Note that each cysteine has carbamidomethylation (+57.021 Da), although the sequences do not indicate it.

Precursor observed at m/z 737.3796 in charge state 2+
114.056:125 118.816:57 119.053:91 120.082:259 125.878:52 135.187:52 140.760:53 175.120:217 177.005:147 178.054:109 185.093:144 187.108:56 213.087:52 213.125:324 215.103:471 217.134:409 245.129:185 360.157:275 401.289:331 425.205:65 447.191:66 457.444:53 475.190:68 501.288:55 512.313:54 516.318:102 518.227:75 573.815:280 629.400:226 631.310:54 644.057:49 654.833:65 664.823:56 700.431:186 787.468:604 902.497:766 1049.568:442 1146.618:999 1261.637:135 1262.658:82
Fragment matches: y1 = 175.12; y3 = 401.29; y4 = 516.32; y5 = 629.40; y6 = 700.43; y7 = 787.47; y8 = 902.50; y9 = 1049.57; y10 = 1146.62; y10^2+ = 573.82; y11 = 1261.64; b1 = 114.06; b2 = 213.13; b4 = 425.21; internal-DP-28 = 185.09; internal-VD-28 = 187.11; internal-DP = 213.09; internal-VD = 215.10; internal-PF-28 = 217.13; internal-PF = 245.13; internal-DPF = 360.16; internal-PFDS = 447.19; internal-PFDSA = 518.23; internal-PFDSAL = 631.31; imm(F) = 120.08
Proposed peptides:
#1 [+42.0106]-AVDPFDSALDLLR	high
Chemical formula: C66H104N16O22
Bond coverage: 11 of 12
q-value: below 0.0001
From protein: F-actin-capping protein subunit beta (CAP2, Q4INI2)
Protein positions: 2-14
Measured neutral mass: 1472.745 Da
Order taken from the database: none

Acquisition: Origin (species): Fusarium graminearum. The sample: extract: stress granule-enriched fraction. Digestion: trypsin. Analysis was carried out on Q Exactive.